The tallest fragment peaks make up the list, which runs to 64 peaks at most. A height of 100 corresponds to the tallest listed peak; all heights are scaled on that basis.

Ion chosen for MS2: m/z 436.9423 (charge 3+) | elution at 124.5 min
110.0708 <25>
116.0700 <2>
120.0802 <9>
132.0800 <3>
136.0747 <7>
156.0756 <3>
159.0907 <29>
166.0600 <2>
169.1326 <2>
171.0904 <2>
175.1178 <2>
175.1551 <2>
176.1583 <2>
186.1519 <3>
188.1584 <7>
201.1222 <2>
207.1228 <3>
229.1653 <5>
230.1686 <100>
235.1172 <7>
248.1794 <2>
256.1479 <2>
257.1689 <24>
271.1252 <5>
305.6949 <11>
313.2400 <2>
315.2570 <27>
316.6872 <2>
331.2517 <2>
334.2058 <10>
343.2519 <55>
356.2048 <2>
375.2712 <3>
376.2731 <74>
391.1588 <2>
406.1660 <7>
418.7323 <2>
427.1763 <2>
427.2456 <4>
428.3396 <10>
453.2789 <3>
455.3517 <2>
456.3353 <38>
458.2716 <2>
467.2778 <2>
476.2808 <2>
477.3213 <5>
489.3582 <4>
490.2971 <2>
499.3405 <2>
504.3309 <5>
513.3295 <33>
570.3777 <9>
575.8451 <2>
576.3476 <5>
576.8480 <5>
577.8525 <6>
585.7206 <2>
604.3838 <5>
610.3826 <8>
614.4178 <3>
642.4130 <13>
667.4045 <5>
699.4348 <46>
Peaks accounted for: intact tag = 230.17, y1 = 376.27, b1 = 343.25, b4 = 699.43, b2 = 456.34, y2 = 513.33, imm. W = 159.09, a1 = 315.26, imm. H = 110.07, y2++ = 257.17, b3 = 642.41, y3++ = 305.69, a2 = 428.34, y4++ = 334.21, y3 = 610.38, internal-PH = 235.12, y4 = 667.40, y5++ = 427.25, internal-PH-CO = 207.12, a3 = 614.42, b6-H2O++ = 458.27, b6++ = 467.28, y5-NH3++ = 418.73
Putative peptide: [+229.1629]-LIWGPHK[+229.1629]
ID confidence: high
Modifications: a TMT 6/10/11-plex tag on the N-terminus and a TMT 6/10/11-plex tag on K7
Formula: C58[13C]8H103N13[15N]2O12
Precursor error: -5.3 ppm
Share of listed intensity explained: 79%
Backbone bonds with an ion: 6 of 6
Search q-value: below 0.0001
Measured neutral mass: 1307.805 Da

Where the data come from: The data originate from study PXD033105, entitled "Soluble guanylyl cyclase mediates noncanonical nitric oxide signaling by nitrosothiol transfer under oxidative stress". The study covers Mus musculus and Rattus norvegicus. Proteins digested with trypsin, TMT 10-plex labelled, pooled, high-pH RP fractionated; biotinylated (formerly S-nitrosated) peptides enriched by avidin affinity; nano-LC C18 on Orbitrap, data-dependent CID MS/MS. enzyme=trypsin. What were the spectra measured on? Q Exactive HF.